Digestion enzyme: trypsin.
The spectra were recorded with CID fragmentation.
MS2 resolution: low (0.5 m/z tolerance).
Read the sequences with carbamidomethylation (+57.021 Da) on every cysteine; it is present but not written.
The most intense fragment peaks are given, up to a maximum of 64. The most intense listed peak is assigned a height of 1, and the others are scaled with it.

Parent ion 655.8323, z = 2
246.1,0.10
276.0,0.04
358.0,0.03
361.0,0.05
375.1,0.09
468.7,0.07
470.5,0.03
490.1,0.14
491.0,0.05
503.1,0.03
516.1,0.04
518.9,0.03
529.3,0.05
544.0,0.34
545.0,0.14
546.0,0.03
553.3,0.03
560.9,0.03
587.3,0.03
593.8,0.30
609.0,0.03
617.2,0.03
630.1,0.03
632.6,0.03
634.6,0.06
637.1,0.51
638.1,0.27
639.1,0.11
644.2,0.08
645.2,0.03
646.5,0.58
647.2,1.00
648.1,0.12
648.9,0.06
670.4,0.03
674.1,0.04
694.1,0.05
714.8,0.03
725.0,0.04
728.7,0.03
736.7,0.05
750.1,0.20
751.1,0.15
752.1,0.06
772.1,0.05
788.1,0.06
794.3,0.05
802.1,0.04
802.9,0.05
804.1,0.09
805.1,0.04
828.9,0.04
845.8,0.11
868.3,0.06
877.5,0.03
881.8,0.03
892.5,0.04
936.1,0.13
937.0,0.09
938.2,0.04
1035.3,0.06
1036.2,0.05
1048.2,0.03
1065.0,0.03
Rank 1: QFVWLFEDAR, 0.98
Chemical formula: C63H87N15O16; Error: +3.5 ppm; Intensity explained: 47%; Backbone bonds with an ion: 7 of 9; Measured neutral mass: 1309.650 Da; Order not shown by the fragments: Q1-F2, A9-R10
Annotation:
246.1 → y2
276.0 → b2
358.0 → b3-NH3
361.0 → y3
375.1 → b3
490.1 → y4
491.0 → y4 M+1
544.0 → b4-NH3
545.0 → b4-NH3 M+1
637.1 → y5
638.1 → y5 M+1
646.5 → parent-H2O++
674.1 → b5
750.1 → y6
804.1 → b6-NH3
805.1 → b6-NH3 M+1
936.1 → y7
937.0 → y7 M+1
1035.3 → y8
1048.2 → b8-NH3